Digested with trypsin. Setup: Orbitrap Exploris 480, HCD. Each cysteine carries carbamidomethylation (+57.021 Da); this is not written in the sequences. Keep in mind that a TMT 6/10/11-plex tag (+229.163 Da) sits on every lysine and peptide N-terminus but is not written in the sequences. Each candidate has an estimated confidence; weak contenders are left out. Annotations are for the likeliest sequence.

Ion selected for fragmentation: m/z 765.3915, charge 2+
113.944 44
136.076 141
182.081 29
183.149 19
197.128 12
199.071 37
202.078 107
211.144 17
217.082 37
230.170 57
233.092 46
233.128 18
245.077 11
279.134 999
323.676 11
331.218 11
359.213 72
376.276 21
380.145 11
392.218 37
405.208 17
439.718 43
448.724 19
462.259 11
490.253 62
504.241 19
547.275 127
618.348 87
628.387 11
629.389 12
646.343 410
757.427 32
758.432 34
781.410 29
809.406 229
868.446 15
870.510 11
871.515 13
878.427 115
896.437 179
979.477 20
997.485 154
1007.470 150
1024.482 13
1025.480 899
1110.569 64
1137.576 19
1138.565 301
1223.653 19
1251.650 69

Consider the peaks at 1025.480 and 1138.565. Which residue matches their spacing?
A residue mass of 113.084, that of leucine or isoleucine (L/I), matches the observed gap of 113.085.

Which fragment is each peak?
  136.076 imm(Y)
  182.081 y(1)
  183.149 int. LP-CO
  199.071 int. SE-H2O
  211.144 int. LP
  217.082 int. SE
  230.170 whole tag
  279.134 y(2)
  331.218 a(1)
  359.213 b(1)
  380.145 int. YSE
  392.218 y(3)
  462.259 a(2)
  490.253 b(2)
  547.275 b(3)
  618.348 a(4)
  646.343 b(4)
  781.410 a(5)
  809.406 b(5)
  868.446 a(6)
  878.427 b(6)-H2O
  896.437 b(6)
  997.485 a(7)
  1007.470 b(7)-H2O
  1025.480 b(7)
  1110.569 a(8)
  1138.565 b(8)
  1223.653 a(9)
  1251.650 b(9)

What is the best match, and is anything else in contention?
EMGVYSEILPY [99%]

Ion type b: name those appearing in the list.
b1, b2, b3, b4, b5, b6, b7, b8 and b9.

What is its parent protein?
GMP synthase [glutamine-hydrolyzing] (guaA, A0A1Z3VYQ0, Chryseobacterium indologenes), residues 24 to 34.